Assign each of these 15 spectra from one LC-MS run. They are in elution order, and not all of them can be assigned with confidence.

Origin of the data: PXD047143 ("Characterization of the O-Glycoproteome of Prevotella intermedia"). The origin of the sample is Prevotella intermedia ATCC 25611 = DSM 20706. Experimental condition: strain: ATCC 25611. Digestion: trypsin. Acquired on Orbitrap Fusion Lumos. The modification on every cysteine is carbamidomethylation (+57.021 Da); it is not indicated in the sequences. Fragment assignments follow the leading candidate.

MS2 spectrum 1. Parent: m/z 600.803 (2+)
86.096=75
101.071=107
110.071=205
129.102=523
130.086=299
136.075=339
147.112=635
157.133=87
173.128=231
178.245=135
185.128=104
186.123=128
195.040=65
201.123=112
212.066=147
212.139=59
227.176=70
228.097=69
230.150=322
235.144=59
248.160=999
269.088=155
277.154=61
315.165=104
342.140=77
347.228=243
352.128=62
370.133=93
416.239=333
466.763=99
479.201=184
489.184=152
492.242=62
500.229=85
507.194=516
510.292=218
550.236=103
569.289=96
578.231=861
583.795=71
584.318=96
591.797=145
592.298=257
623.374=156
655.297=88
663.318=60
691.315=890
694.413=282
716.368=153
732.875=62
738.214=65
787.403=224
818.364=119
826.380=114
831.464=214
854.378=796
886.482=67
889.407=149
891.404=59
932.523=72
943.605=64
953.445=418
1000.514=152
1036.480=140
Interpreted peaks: 147.112 is y1 | 248.160 is y2 | 347.228 is y3 | 510.292 is y4 | 623.374 is y5 | 694.413 is y6 | 831.464 is y7 | 416.239 is y7(2+) | 932.523 is y8 | 466.763 is y8(2+) | 212.066 is b2 | 269.088 is b3 | 370.133 is b4 | 507.194 is b5 | 578.231 is b6 | 691.315 is b7 | 854.378 is b8 | 953.445 is b9 | 129.102 is y1-H2O | 130.086 is y1-NH3 | 230.150 is y2-H2O | 195.040 is b2-NH3 | 352.128 is b4-H2O | 489.184 is b5-H2O | 1036.480 is b10-H2O | 342.140 is a4 | 479.201 is a5 | 550.236 is a6 | 663.318 is a7 | 826.380 is a8 | 591.797 is prec-H2O(2+) | 157.133 is internal-AI-CO | 173.128 is internal-VT-CO | 185.128 is internal-AI | 201.123 is internal-VT | 277.154 is internal-IY | 86.096 is immonium L/I | 110.071 is immonium H | 136.075 is immonium Y
Top candidate: N(-nh3)NGTHAIYVTK
ID confidence: speculative
Also possible: NN(-nh3)GTHAIYVTK (speculative)
Positional isomers that this scan does not fully resolve.

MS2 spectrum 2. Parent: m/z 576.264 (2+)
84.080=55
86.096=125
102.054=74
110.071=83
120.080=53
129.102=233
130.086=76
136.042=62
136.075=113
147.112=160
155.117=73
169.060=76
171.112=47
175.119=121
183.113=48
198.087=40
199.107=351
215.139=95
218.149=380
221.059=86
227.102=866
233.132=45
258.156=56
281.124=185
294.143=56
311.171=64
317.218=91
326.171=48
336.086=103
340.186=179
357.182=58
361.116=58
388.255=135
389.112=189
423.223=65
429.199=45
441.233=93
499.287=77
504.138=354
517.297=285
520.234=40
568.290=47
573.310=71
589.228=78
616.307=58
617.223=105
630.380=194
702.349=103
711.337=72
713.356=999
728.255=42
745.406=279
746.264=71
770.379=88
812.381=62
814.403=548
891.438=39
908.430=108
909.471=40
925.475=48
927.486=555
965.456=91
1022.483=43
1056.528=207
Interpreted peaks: 147.112 is y1 | 218.149 is y2 | 317.218 is y3 | 388.255 is y4 | 517.297 is y5 | 630.380 is y6 | 745.406 is y7 | 908.430 is y8 | 965.456 is y9 | 1022.483 is y10 | 129.102 is y1-H2O | 130.086 is y1-NH3 | 499.287 is y5-H2O | 169.060 is b2-H2O | 389.112 is b4-H2O | 504.138 is b5-H2O | 617.223 is b6-H2O | 746.264 is b7-H2O | 102.054 is a1 | 336.086 is internal-GM(diox)D | 429.199 is internal-DIEA | 84.080 is immonium K-NH3 | 86.096 is immonium L/I
Top candidate: EGGM(diox)DIEAVAK
ID confidence: good
Also possible: none close

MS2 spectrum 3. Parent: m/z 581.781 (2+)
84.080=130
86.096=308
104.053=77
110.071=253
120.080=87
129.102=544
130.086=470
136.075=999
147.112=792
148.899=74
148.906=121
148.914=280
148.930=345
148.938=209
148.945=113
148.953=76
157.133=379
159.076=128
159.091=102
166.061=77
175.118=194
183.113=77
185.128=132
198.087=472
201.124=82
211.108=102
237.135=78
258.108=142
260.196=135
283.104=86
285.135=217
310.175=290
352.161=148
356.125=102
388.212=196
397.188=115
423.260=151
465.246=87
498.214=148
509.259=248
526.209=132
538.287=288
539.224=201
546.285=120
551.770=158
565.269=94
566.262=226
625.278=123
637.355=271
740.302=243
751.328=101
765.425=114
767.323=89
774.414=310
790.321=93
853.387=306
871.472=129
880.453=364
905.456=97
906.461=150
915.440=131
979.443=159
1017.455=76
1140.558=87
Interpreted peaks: 147.112 is y1 | 310.175 is y2 | 423.260 is y3 | 538.287 is y4 | 637.355 is y5 | 774.414 is y6 | 905.456 is y7 | 258.108 is b3 | 526.209 is b5 | 625.278 is b6 | 740.302 is b7 | 853.387 is b8 | 129.102 is y1-H2O | 130.086 is y1-NH3 | 159.076 is a2 | 498.214 is a5 | 237.135 is internal-HV | 352.161 is internal-HVD | 465.246 is internal-HVDL | 84.080 is immonium K-NH3 | 86.096 is immonium L/I | 104.053 is immonium M | 110.071 is immonium H | 136.075 is immonium Y
Top candidate: (ac)-GSAMHVDLYK
ID confidence: fair
Also possible: none close

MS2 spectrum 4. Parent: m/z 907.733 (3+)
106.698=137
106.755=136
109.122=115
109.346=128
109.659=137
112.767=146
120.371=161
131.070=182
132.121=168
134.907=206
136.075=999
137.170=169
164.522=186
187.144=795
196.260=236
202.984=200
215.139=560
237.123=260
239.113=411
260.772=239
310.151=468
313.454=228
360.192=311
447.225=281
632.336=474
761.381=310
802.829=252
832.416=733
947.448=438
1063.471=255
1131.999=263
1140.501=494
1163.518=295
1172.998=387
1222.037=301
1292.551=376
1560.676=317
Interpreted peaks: 632.336 is y5 | 761.381 is y6 | 832.416 is y7 | 947.448 is y8 | 1163.518 is y10 | 1292.551 is y11 | 215.139 is b2 | 360.192 is b3-H2O | 447.225 is b4-H2O | 187.144 is a2 | 136.075 is immonium Y
Top candidate: LTYSINAMHNHM(ox)ETN(deam)DAEITNER
ID confidence: tentative
Also possible: LTYSINAM(ox)HNHMETN(deam)DAEITNER (tentative)
Positional isomers that this scan does not fully resolve.

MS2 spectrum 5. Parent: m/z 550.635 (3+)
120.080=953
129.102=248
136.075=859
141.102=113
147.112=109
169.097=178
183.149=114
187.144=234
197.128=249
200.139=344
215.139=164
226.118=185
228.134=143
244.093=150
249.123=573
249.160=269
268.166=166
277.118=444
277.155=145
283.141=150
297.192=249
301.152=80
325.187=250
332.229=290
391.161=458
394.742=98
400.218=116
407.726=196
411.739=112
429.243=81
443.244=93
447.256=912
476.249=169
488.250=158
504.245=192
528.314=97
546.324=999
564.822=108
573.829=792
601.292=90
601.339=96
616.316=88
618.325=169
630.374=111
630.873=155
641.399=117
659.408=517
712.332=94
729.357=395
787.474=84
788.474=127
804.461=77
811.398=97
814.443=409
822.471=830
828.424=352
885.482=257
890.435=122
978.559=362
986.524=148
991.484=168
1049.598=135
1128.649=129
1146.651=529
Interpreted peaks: 147.112 is y1 | 332.229 is y3 | 447.256 is y4 | 546.324 is y5 | 659.408 is y6 | 822.471 is y7 | 411.739 is y7(2+) | 978.559 is y9 | 1049.598 is y10 | 1146.651 is y11 | 573.829 is y11(2+) | 630.374 is y12(2+) | 277.118 is b2 | 391.161 is b3 | 504.245 is b4 | 601.292 is b5 | 729.357 is b7 | 828.424 is b8 | 991.484 is b9 | 129.102 is y1-H2O | 429.243 is y4-H2O | 712.332 is b7-NH3 | 811.398 is b8-NH3 | 249.123 is a2 | 476.249 is a4 | 141.102 is internal-PA-CO | 169.097 is internal-PA | 200.139 is internal-NL-CO | 226.118 is internal-PAG | 228.134 is internal-NL | 244.093 is internal-EN | 249.160 is internal-YI-CO | 277.155 is internal-YI | 301.152 is internal-N(deam)GK | 325.187 is internal-NLP | 400.218 is internal-VN(deam)GK | 488.250 is internal-PAGVY | 120.080 is immonium F | 136.075 is immonium Y | 630.873 is y12(2+) isotope
Top candidate: FENLPAGVYIVN(deam)GKK
ID confidence: good
Also possible: none close

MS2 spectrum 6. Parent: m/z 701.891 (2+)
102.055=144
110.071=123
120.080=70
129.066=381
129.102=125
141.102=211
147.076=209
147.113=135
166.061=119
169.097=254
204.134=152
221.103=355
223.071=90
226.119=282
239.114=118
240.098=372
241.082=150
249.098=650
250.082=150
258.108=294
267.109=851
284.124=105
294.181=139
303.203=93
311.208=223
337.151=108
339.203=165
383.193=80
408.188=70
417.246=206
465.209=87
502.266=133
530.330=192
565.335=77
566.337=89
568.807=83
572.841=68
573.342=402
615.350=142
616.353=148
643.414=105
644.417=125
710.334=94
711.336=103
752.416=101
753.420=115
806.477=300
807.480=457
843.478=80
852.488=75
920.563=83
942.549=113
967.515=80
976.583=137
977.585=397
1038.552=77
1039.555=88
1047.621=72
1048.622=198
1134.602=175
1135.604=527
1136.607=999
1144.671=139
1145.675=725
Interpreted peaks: 147.113 is y1 | 204.134 is y2 | 303.203 is y3 | 417.246 is y4 | 530.330 is y5 | 643.414 is y6 | 806.477 is y7 | 976.583 is y9 | 1047.621 is y10 | 1144.671 is y11 | 572.841 is y11(2+) | 258.108 is b2 | 129.102 is y1-H2O | 240.098 is b2-H2O | 241.082 is b2-NH3 | 337.151 is b3-H2O | 408.188 is b4-H2O | 465.209 is b5-H2O | 102.055 is a1 | 226.119 is internal-PAG | 339.203 is internal-PAGI | 502.266 is internal-PAGIY | 615.350 is internal-PAGIYI | 573.342 is y11(2+) isotope | 616.353 is internal-PAGIYI isotope | 644.417 is y6 isotope | 807.480 is y7 isotope | 977.585 is y9 isotope | 1048.622 is y10 isotope | 1145.675 is y11 isotope
Top candidate: EQPAGIYIINVGK selected as M+1
ID confidence: firm
Also possible: none close

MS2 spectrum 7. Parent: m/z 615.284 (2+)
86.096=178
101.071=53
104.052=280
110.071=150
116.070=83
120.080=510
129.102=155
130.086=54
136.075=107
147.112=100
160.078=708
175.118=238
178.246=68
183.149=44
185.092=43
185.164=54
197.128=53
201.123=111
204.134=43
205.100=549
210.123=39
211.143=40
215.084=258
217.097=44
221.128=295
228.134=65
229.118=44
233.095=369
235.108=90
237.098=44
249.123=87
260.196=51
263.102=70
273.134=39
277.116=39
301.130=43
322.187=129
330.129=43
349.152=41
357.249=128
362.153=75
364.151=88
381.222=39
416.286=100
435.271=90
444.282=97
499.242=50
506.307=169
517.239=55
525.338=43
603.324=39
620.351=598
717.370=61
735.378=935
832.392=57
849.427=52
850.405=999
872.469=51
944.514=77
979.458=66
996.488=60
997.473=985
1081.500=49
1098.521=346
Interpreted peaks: 175.118 is y1 | 322.187 is y2 | 435.271 is y3 | 506.307 is y4 | 620.351 is y5 | 735.378 is y6 | 850.405 is y7 | 997.473 is y8 | 499.242 is y8(2+) | 1098.521 is y9 | 233.095 is b2 | 603.324 is y5-NH3 | 832.392 is y7-H2O | 979.458 is y8-H2O | 1081.500 is y9-NH3 | 215.084 is b2-H2O | 362.153 is b3-H2O | 205.100 is a2 | 221.128 is internal-TF-CO | 235.108 is internal-FD-CO | 249.123 is internal-TF | 263.102 is internal-FD | 364.151 is internal-TFD | 86.096 is immonium L/I | 104.052 is immonium M | 120.080 is immonium F
Top candidate: MTFDN(deam)NALFR
ID confidence: firm
Also possible: none close

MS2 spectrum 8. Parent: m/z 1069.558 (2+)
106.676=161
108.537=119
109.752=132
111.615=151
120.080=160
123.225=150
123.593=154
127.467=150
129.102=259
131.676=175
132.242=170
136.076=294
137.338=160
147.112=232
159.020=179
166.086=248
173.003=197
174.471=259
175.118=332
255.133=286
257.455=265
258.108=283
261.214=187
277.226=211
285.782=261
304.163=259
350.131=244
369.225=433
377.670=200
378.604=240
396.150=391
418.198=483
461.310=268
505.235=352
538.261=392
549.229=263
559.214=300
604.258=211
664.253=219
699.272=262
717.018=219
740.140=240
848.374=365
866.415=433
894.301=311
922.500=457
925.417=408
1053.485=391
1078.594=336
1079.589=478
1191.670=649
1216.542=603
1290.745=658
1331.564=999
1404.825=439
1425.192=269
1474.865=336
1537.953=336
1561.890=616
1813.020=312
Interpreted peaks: 147.112 is y1 | 461.310 is y4 | 922.500 is y8 | 1078.594 is y9 | 1191.670 is y10 | 1290.745 is y11 | 1474.865 is y13 | 1561.890 is y14 | 664.253 is b6 | 848.374 is b8 | 129.102 is y1-H2O | 396.150 is b4-H2O | 559.214 is b5-H2O | 549.229 is internal-PNSYS | 120.080 is immonium F | 136.076 is immonium Y
Top candidate: DPNSYSALVLK(fo)GQFESVKK
ID confidence: tentative
Also possible: none close

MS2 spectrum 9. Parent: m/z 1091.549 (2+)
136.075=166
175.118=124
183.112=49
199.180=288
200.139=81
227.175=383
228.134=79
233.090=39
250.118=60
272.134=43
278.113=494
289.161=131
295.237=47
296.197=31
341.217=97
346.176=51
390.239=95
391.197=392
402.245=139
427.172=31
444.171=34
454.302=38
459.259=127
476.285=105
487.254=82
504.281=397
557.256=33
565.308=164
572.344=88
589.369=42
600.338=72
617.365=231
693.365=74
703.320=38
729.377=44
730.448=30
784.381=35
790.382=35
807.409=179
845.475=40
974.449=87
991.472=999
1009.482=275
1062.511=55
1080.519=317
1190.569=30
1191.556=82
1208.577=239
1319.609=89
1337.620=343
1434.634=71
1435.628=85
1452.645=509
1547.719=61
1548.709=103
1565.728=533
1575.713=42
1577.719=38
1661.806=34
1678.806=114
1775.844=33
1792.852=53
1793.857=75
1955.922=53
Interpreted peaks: 175.118 is y1 | 289.161 is y2 | 402.245 is y3 | 565.308 is y4 | 693.365 is y5 | 807.409 is y6 | 1009.482 is y7 | 1080.519 is y8 | 1208.577 is y9 | 1337.620 is y10 | 1452.645 is y11 | 1565.728 is y12 | 1678.806 is y13 | 1792.852 is y14 | 1955.922 is y15 | 227.175 is b2 | 390.239 is b3 | 504.281 is b4 | 617.365 is b5 | 730.448 is b6 | 845.475 is b7 | 272.134 is y2-NH3 | 790.382 is y6-NH3 | 1191.556 is y9-NH3 | 1319.609 is y10-H2O | 1434.634 is y11-H2O | 1435.628 is y11-NH3 | 1547.719 is y12-H2O | 1548.709 is y12-NH3 | 1775.844 is y14-NH3 | 487.254 is b4-NH3 | 600.338 is b5-NH3 | 199.180 is a2 | 476.285 is a4 | 589.369 is a5 | 200.139 is internal-NI-CO | 228.134 is internal-NI | 250.118 is internal-YN-CO | 278.113 is internal-YN | 341.217 is internal-NIL | 391.197 is internal-IYN | 444.171 is internal-DEQA | 136.075 is immonium Y | 1793.857 is y14 isotope
Top candidate: IIYNILDEQAW(ox)NQYLNR
ID confidence: good
Also possible: none close

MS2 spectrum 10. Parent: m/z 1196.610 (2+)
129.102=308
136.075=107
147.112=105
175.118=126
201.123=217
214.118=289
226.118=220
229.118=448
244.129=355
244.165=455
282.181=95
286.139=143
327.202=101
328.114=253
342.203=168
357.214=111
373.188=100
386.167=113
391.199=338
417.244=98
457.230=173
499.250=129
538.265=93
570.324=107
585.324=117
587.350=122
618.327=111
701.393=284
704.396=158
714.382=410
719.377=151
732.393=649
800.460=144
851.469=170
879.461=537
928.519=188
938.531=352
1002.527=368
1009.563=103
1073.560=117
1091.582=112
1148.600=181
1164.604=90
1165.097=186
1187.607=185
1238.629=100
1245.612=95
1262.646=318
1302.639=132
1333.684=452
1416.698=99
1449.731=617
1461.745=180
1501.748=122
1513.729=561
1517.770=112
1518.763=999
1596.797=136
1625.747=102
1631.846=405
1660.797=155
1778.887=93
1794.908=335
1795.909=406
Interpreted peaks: 175.118 is y1 | 417.244 is y3 | 587.350 is y5 | 701.393 is y6 | 800.460 is y7 | 928.519 is y8 | 1091.582 is y9 | 1148.600 is y10 | 1262.646 is y11 | 1333.684 is y12 | 1461.745 is y13 | 1518.763 is y14 | 1631.846 is y15 | 1794.908 is y16 | 214.118 is b2 | 570.324 is y5-NH3 | 1245.612 is y11-NH3 | 1501.748 is y14-NH3 | 1187.607 is prec-H2O(2+) | 286.139 is internal-DGI | 386.167 is internal-NVDG | 391.199 is internal-YQV | 136.075 is immonium Y | 1795.909 is y16 isotope
Top candidate: VNVDGIYLGQANGYQVNGLE(me)VR
ID confidence: good
Also possible: none close

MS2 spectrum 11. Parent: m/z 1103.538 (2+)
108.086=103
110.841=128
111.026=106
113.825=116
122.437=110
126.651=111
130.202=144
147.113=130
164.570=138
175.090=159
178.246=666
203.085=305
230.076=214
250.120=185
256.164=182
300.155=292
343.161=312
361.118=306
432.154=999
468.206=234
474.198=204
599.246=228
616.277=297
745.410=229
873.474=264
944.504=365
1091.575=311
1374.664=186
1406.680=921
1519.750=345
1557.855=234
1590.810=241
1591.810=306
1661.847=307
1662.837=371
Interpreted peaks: no ion series assigned
Top candidate: no peptide assigned

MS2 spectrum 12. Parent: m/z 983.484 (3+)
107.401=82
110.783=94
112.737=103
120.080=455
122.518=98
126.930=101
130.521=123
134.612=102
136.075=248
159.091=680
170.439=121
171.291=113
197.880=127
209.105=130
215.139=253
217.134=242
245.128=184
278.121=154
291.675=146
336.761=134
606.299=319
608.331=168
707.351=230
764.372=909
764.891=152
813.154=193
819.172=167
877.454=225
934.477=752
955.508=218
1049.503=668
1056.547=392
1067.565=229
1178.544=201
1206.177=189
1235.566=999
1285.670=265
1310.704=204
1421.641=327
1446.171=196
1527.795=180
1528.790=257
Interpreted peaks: 606.299 is y6 | 707.351 is y7 | 764.372 is y8 | 877.454 is y9 | 934.477 is y10 | 1049.503 is y11 | 1178.544 is y12 | 1235.566 is y13 | 1421.641 is y14 | 955.508 is b8 | 1056.547 is b9 | 1527.795 is b14 | 215.139 is a2 | 209.105 is internal-AH | 217.134 is internal-PF-CO | 245.128 is internal-PF | 120.080 is immonium F | 159.091 is immonium W | 1528.790 is b14 isotope
Top candidate: ELPFLFAHTPGVFAWGEN(deam)GLGTGTAAMR
ID confidence: good
Also possible: none close

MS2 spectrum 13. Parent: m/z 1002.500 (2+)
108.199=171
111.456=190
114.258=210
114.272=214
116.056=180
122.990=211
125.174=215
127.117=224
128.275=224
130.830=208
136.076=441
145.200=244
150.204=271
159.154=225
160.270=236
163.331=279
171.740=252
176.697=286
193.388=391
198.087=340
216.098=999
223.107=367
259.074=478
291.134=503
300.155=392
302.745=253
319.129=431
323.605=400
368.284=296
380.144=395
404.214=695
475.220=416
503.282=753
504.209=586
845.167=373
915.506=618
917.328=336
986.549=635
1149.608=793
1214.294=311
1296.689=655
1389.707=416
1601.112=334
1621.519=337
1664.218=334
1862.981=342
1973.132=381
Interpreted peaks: 404.214 is y3 | 503.282 is y4 | 915.506 is y8 | 986.549 is y9 | 1149.608 is y10 | 1296.689 is y11 | 216.098 is b2 | 198.087 is b2-H2O | 300.155 is internal-ALD | 380.144 is internal-SYE | 136.076 is immonium Y
Top candidate: NTSYEIFYAALDIVNE(me)K
ID confidence: tentative
Also possible: none close

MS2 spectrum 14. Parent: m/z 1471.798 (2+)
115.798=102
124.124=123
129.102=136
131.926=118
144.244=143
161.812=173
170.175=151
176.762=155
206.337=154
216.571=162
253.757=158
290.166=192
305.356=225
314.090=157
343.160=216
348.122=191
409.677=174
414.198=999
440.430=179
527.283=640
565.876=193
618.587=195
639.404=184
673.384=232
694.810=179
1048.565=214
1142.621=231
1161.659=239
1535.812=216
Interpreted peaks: 673.384 is y6 | 343.160 is b3 | 414.198 is b4 | 527.283 is b5 | 1535.812 is b14 | 129.102 is y1-H2O | 1142.621 is y11-H2O
Top candidate: DINALLNPEVKQAEFVISSTVGEQVIK selected as M+1
ID confidence: tentative
Also possible: none close

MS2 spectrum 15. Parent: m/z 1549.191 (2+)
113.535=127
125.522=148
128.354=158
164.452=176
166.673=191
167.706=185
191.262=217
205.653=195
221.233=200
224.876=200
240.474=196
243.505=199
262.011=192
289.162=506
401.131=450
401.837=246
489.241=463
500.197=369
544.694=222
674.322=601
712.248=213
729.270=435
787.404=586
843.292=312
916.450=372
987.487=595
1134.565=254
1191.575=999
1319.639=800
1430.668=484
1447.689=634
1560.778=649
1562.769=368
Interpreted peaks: 289.162 is y2 | 489.241 is y4 | 674.322 is y6 | 787.404 is y7 | 916.450 is y8 | 987.487 is y9 | 1134.565 is y10 | 1191.575 is y11 | 1319.639 is y12 | 1447.689 is y13 | 1560.778 is y14 | 401.131 is b3 | 500.197 is b4 | 729.270 is b6 | 1430.668 is y13-NH3 | 712.248 is b6-NH3 | 843.292 is b7-NH3
Top candidate: (ac)-DNEVNDMM(ox)ATMNLIQQGFAEINAAENR
ID confidence: tentative
Also possible: (ac)-DNEVNDMMATM(ox)NLIQQGFAEINAAENR (speculative); (ac)-DNEVNDM(ox)MATMNLIQQGFAEINAAENR (speculative)
Positional isomers that this scan does not fully resolve.